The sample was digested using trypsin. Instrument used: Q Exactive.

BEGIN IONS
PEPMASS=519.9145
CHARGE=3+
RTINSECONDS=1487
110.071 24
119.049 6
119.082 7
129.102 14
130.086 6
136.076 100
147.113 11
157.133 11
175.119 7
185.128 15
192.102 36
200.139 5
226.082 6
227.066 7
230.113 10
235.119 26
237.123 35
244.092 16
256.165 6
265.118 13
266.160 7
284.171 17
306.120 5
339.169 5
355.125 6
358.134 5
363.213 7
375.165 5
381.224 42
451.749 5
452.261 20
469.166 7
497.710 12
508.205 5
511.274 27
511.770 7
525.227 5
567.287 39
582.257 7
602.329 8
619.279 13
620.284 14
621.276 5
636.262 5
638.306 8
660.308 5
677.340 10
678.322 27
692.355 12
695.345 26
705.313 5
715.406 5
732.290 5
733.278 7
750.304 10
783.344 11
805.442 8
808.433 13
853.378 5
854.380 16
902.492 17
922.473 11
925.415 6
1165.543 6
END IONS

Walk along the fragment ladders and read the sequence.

The precursor is at m/z 519.9145, its charge is 3+, and its neutral mass is 1556.722 Da.

From the C-terminus, the y series, with water plus one proton (19.018) as its origin:
y1 147.113: +128.095 = K
y2 284.171: +137.058 = H
y3 381.224: +97.053 = P
y4 452.261: +71.037 = A
y5 567.287: +115.026 = D
y6 695.345: +128.058 = Q
y7 808.433: +113.088 = L/I
y8 922.473: +114.040 = N
Gap between the last y ion and the whole peptide (MH+): 635.26 = a stretch that the mass alone does not identify

b ladder from the N-terminus, baseline proton = 1.007:
b2 265.118: +264.111 = a gap that may be T + Y (this step gives no order)
b4 508.205: +243.087 = a gap that may be D + Q, or E + N, or G + W (this step gives no order)
b5 636.262: +128.057 = Q
b6 750.304: +114.042 = N

So far the sequence reads <264.111><243.087>QNLQDAPHK, with masses in place of the unread parts. Mass does not tell L from I, so L stands for either.

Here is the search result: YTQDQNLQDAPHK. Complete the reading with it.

YT weighs 264.111, for the gap of 264.111.
QD weighs 243.086, for the gap of 243.087.
The whole peptide comes to 1556.722 Da, against 1556.722 measured.

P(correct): 0.99
Fragment matches:
- 136.076: imm. Y
- 381.224: y3
- 567.287: y5
- 237.123: a2
- 678.322: y6-17
- 695.345: y6
- 235.119: int. PH
- 110.071: imm. H
- 452.261: y4
- 284.171: y2
- 244.092: int. QD
- 129.102: y1-18
- 265.118: b2
- 808.433: y7
- 922.473: y8
- 147.113: y1
- 750.304: b6
- 230.113: int. TQ
- 677.340: y6-18
- 638.306: y11-18^2+
- 266.160: y2-18
- 363.213: y3-18
- 733.278: b6-17
- 130.086: y1-17
- 339.169: y6-18^2+
- 358.134: int. DQN
- 636.262: b5
- 375.165: b3-18
- 508.205: b4
- 732.290: b6-18